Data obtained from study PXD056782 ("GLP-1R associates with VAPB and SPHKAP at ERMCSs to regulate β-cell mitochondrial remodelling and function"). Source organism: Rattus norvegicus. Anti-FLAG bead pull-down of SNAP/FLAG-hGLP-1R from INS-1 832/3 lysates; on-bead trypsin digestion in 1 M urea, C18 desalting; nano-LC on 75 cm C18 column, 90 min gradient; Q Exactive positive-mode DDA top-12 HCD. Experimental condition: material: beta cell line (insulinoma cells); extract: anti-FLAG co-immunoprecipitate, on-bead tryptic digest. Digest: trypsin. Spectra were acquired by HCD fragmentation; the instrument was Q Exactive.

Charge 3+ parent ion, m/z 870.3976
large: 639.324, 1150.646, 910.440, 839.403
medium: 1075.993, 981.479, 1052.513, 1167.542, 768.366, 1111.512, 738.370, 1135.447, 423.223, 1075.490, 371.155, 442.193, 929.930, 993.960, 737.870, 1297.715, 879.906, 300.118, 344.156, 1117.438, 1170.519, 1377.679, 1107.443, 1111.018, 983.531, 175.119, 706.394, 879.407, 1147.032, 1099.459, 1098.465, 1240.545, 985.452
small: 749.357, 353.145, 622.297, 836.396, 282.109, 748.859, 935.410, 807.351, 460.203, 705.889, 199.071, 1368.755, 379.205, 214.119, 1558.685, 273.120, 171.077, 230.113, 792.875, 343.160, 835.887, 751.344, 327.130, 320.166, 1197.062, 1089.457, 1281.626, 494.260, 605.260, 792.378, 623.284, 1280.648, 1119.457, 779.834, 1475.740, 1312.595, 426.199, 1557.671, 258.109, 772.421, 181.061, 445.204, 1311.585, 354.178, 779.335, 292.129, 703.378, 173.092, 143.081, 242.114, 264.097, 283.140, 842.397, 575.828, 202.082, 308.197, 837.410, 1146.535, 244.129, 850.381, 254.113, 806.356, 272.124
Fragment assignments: no assignments
Top candidate: none found